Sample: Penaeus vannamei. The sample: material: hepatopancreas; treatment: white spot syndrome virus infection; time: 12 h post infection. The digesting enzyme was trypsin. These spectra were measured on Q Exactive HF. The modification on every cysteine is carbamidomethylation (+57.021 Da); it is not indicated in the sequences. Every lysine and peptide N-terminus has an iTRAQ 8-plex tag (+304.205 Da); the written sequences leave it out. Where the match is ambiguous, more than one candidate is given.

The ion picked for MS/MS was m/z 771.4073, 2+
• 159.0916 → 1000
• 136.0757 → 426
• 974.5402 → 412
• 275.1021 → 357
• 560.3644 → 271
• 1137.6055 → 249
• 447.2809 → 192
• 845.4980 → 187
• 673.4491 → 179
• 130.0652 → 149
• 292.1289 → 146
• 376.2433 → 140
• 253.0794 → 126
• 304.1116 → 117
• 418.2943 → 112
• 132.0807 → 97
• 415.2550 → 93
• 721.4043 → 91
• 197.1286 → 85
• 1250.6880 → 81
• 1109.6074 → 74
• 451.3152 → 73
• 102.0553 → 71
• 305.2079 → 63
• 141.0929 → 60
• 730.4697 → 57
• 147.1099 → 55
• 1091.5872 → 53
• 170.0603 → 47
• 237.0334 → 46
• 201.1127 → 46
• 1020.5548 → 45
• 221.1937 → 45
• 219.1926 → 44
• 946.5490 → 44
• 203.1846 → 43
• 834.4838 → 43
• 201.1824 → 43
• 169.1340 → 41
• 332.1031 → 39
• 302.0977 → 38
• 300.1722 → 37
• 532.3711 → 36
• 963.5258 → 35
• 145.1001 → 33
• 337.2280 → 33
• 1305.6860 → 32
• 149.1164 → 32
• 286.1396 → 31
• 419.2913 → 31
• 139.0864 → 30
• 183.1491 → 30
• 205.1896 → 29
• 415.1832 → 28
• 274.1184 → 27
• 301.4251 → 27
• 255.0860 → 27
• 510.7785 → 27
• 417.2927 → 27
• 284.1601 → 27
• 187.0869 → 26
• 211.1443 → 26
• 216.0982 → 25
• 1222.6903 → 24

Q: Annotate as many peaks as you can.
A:
102.0553	imm. E
136.0757	imm. Y
159.0916	imm. W
274.1184	y2-H2O
286.1396	LGD internal
292.1289	y2
302.0977	GDE internal
305.2079	cleaved tag
376.2433	b1
419.2913	a2
447.2809	b2
532.3711	a3
560.3644	b3
673.4491	b4
730.4697	b5
845.4980	b6
946.5490	a7
974.5402	b7
1109.6074	a8
1137.6055	b8
1222.6903	a9
1250.6880	b9

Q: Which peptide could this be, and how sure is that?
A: AAILGDEYLWS [very strong]

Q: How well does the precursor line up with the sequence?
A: m/z calculated: 771.4113. Resulting error: -5.2 ppm.